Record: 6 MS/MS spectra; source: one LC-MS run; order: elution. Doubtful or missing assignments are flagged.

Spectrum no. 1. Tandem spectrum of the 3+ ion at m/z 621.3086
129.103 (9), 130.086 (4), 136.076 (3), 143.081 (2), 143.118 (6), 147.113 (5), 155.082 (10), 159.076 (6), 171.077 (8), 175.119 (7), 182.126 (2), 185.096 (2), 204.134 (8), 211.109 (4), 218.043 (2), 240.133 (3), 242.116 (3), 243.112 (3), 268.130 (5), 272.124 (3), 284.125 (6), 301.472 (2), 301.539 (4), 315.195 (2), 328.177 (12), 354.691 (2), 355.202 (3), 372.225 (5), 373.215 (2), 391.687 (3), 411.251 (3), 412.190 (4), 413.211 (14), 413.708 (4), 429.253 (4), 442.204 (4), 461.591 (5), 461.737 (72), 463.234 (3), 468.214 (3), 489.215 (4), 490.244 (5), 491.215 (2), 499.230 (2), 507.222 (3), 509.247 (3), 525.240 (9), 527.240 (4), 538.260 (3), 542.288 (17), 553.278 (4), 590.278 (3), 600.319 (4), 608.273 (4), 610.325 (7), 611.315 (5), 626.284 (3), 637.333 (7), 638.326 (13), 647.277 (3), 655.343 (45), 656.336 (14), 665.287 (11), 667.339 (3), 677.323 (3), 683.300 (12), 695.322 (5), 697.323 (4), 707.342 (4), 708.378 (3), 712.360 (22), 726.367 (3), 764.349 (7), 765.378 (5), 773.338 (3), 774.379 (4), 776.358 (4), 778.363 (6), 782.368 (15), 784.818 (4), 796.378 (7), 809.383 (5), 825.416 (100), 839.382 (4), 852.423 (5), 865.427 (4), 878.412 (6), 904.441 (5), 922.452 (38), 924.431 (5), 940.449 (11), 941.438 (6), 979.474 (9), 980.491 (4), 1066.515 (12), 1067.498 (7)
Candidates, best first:
- TGP[Oxidation]P[Oxidation]GPSGISGPP[Oxidation]GP[Oxidation]P[Oxidation]GPAGK | tentative
- TGPP[Oxidation]GP[Oxidation]SGISGPP[Oxidation]GP[Oxidation]P[Oxidation]GPAGK | speculative
Assigned peaks, taking the likeliest candidate: 129.103 (y1-H2O), 130.086 (y1-NH3), 143.081 (GP[Oxidation]-CO internal), 147.113 (y1), 155.082 (GP internal), 159.076 (b2), 171.077 (GP[Oxidation] internal), 204.134 (y2), 211.109 (PP[Oxidation] internal), 268.130 (P[Oxidation]GP internal), 272.124 (b3), 284.125 (GP[Oxidation]P[Oxidation] internal), 328.177 (y7^2+), 355.202 (y4-NH3), 372.225 (y4), 413.211 (y9^2+), 429.253 (y5), 461.737 (y10^2+), 490.244 (y11^2+), 525.240 (y12-NH3^2+), 542.288 (y6), 608.273 (b7-H2O), 626.284 (b7), 638.326 (y7-NH3), 655.343 (y7), 665.287 (b8-H2O), 683.300 (b8), 712.360 (y8), 778.363 (b9-H2O), 796.378 (b9), 825.416 (y9), 852.423 (y19^2+), 922.452 (y10), 940.449 (b11), 979.474 (y11), 1066.515 (y12)

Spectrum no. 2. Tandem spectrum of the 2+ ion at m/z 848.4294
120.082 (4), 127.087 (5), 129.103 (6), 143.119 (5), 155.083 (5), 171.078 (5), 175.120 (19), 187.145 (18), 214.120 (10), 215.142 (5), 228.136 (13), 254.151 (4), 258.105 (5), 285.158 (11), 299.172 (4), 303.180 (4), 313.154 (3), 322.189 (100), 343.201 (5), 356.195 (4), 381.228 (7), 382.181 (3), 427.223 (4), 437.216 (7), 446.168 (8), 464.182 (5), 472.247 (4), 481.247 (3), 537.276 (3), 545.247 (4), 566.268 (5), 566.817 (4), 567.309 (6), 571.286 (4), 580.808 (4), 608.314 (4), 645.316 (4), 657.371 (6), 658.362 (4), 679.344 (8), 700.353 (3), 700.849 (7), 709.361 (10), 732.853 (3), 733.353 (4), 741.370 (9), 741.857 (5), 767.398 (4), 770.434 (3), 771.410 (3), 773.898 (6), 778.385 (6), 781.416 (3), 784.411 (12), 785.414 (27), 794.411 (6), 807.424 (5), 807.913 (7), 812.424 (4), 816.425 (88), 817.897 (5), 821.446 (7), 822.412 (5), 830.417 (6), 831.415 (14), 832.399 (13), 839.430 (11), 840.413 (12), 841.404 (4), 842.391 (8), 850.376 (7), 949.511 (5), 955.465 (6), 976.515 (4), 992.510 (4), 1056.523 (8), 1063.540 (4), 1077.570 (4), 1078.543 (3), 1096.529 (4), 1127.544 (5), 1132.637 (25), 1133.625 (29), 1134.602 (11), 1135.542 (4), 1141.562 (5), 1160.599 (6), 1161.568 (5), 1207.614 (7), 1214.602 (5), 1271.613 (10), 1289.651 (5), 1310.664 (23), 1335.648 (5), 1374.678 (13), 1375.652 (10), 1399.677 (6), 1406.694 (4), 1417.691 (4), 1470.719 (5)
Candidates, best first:
- TIQEM[Oxidation]QQK[Methyl]LEDFR | good
Assigned peaks: 120.082 (immonium F), 175.120 (y1), 187.145 (a2), 215.142 (b2), 322.189 (y2), 343.201 (b3), 437.216 (y3), 472.247 (b4), 566.268 (y4), 679.344 (y5), 709.361 (y11-CH4SO^2+), 732.853 (y11-NH3^2+), 733.353 (y11-NH3^2+ isotope), 741.370 (y11^2+), 816.425 (precursor-CH4SO^2+), 821.446 (y6), 839.430 (precursor-H2O^2+), 949.511 (y7), 1077.570 (y8), 1289.651 (y10-CH4SO), 1310.664 (b11-CH4SO), 1335.648 (y10-H2O), 1374.678 (b11)

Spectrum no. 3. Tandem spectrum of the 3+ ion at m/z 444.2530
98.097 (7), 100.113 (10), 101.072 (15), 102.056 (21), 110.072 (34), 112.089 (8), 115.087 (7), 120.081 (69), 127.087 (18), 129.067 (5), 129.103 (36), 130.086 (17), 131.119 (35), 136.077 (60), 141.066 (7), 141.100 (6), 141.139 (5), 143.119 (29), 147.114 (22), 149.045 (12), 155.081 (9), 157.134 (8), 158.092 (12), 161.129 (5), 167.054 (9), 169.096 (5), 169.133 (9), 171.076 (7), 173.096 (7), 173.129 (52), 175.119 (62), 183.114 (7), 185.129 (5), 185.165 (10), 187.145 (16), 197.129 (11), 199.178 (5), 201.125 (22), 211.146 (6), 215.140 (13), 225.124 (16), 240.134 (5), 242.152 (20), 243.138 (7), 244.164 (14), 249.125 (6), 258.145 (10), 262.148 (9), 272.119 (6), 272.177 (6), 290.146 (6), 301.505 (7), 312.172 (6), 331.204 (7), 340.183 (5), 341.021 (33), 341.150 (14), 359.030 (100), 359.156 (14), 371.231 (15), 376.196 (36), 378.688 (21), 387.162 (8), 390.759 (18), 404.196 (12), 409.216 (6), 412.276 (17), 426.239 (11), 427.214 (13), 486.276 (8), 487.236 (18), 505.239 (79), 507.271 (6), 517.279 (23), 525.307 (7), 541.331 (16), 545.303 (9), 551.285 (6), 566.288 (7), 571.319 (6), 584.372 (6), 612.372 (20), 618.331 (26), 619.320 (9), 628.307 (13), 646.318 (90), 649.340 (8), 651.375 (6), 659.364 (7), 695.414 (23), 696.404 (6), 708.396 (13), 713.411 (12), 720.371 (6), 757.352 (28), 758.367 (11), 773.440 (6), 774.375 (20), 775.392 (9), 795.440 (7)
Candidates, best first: no reliable match

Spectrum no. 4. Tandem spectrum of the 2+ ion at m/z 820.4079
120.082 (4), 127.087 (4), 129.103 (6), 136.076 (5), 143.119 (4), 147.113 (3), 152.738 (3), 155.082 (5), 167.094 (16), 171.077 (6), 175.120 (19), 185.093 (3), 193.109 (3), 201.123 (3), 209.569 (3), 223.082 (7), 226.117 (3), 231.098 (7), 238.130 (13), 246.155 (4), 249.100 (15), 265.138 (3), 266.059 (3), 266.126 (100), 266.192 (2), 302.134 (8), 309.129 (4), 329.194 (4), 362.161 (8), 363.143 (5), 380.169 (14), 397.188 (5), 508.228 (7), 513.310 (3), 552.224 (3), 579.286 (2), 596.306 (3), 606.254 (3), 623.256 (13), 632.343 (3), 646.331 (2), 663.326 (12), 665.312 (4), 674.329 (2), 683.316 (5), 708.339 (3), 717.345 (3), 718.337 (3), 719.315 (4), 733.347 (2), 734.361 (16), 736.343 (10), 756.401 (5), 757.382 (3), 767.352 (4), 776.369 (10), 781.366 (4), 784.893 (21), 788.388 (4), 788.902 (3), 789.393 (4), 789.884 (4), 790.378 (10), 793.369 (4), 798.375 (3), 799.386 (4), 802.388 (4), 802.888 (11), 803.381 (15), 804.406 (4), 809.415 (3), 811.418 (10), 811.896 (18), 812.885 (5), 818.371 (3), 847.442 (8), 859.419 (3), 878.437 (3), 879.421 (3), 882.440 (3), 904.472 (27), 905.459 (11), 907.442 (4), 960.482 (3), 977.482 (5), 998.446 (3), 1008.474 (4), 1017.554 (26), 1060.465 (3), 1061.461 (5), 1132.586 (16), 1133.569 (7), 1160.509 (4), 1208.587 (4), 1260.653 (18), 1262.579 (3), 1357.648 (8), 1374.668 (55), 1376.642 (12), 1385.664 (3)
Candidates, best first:
- AH[Carbamidomethyl]NQDLGLAGSC[Carbamidomethyl]LAR | fair
Assigned peaks: 175.120 (y1), 238.130 (a2), 246.155 (y2), 266.126 (b2), 309.129 (H[Carbamidomethyl]N internal), 362.161 (b3-H2O), 363.143 (b3-NH3), 380.169 (b3), 397.188 (b7^2+), 508.228 (b4), 623.256 (b5), 663.326 (y6), 717.345 (y7-NH3), 718.337 (b6-H2O), 719.315 (b6-NH3), 733.347 (b14^2+), 734.361 (y7), 736.343 (b6), 776.369 (y14-NH3^2+), 784.893 (y14^2+), 793.369 (b7), 811.896 (precursor-NH3^2+), 847.442 (y8), 904.472 (y9), 977.482 (b9), 1017.554 (y10), 1132.586 (y11), 1260.653 (y12), 1357.648 (y13-NH3), 1374.668 (y13), 1376.642 (b13-H2O)

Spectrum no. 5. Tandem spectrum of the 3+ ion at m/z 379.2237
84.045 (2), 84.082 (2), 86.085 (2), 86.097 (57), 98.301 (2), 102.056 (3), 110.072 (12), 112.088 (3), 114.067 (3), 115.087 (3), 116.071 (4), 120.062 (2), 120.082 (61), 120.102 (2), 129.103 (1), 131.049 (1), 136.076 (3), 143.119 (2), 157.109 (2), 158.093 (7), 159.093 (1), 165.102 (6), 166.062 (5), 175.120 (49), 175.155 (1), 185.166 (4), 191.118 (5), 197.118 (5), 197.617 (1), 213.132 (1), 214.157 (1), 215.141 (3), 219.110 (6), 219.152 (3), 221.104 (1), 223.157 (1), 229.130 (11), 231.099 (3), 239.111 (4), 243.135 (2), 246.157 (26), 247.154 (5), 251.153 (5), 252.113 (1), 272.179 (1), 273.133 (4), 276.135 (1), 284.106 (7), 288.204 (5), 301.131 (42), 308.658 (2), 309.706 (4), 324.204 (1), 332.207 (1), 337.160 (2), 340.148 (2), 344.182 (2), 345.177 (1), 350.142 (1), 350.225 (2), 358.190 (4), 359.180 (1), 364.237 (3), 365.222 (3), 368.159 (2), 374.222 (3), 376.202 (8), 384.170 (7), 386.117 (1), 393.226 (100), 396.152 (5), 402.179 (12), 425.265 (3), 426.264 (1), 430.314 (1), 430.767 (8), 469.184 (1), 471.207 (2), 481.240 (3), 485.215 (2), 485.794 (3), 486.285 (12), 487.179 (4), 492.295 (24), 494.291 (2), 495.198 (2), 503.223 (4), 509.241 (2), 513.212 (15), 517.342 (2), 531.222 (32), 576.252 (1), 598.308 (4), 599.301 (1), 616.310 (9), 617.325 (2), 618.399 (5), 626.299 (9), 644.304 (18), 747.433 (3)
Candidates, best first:
- FQLETSLK[Methyl]R | good
Assigned peaks: 84.045 (immonium E-H2O), 86.097 (immonium L/I), 102.056 (immonium E), 112.088 (immonium R-NH3), 120.082 (immonium F), 157.109 (y1-H2O), 158.093 (y1-NH3), 175.120 (y1), 276.135 (b2), 309.706 (y5^2+), 344.182 (LET internal), 365.222 (y6-H2O^2+), 374.222 (y6^2+), 430.314 (y3), 430.767 (y7^2+), 485.794 (y8-H2O^2+), 486.285 (y8-NH3^2+), 517.342 (y4), 618.399 (y5), 747.433 (y6)

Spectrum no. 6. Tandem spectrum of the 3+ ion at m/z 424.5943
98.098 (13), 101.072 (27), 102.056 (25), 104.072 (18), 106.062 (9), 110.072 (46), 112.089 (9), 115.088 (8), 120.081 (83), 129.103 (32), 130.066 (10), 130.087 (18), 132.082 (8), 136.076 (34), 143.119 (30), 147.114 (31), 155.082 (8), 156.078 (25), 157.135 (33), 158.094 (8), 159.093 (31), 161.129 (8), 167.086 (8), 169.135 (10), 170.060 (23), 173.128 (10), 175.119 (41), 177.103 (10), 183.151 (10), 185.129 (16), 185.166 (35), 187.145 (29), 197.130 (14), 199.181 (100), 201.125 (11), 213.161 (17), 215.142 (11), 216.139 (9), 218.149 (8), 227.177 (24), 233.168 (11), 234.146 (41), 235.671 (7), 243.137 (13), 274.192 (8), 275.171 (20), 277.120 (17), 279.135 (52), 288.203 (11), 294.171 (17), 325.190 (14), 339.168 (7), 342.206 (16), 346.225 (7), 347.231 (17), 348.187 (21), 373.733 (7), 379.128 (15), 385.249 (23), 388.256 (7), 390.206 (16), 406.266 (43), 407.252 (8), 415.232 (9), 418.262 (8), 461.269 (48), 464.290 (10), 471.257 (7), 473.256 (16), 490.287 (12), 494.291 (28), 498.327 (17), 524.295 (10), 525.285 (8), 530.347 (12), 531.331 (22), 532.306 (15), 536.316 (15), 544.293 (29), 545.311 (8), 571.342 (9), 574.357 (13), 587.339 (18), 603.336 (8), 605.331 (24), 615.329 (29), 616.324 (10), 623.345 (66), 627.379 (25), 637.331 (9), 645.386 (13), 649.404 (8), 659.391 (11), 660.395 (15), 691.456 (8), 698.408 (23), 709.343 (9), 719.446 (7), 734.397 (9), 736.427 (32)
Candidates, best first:
- LK[Dimethyl]DLEALLNSK | tentative
Assigned peaks: 102.056 (immonium E), 129.103 (y1-H2O), 130.087 (y1-NH3), 147.114 (y1), 216.139 (y2-H2O), 234.146 (y2), 348.187 (y3), 385.249 (b3), 461.269 (y4), 498.327 (b4), 574.357 (y5), 627.379 (b5), 645.386 (y6), 698.408 (b6)

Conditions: Material from Homo sapiens was analysed. Sample conditions: material: kidney biopsy, formalin-fixed paraffin-embedded; clinical group: focal segmental glomerulosclerosis (children). Protease used: trypsin. Acquisition details: instrument Q Exactive HF, fragmentation HCD.